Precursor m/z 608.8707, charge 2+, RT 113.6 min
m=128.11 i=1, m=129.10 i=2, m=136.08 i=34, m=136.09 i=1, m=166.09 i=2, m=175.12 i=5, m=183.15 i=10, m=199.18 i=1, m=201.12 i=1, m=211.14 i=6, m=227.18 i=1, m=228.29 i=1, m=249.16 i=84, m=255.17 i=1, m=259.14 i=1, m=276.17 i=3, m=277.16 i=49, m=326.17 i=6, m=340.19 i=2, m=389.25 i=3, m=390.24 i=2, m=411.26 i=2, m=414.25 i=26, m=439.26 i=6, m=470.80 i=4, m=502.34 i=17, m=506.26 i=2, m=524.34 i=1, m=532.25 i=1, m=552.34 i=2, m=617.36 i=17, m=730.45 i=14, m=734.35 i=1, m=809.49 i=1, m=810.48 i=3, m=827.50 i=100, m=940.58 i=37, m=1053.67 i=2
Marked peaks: 175.12 (y(1) +R); 276.17 (y(2) +T); 389.25 (y(3) +I); 502.34 (y(4) +L); 617.36 (y(5) +D); 730.45 (y(6) +L); 827.50 (y(7) +P); 414.25 (y(7)(2+)); 940.58 (y(8) +L); 470.80 (y(8)(2+)); 1053.67 (y(9) +I); 277.16 (b(2) +YI); 390.24 (b(3) +L); 809.49 (y(7)-18); 810.48 (b(7)-18); 249.16 (a(2)); 183.15 (LP-28 internal); 199.18 (IL-28 internal); 211.14 (LP internal); 227.18 (IL internal); 326.17 (PLD internal); 439.26 (LPLD internal); 552.34 (PLDLI internal); 136.08 (immonium Y)
Assignment: YILPLDLITR
How sure: 99%
PTMs: none; Molecular formula: C58H97N13O15; Precursor error: +3.4 ppm; Intensity explained: 96%; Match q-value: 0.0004; Order not fixed by the main ion series: none

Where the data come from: The sample is from Bombyx mori. Recorded for this sample: material: whole animal; time: pupa, day 3 post-pupation; stage: pupa. enzyme=trypsin. Tandem mass spectra were obtained on Orbitrap Exploris 480 by means of HCD fragmentation.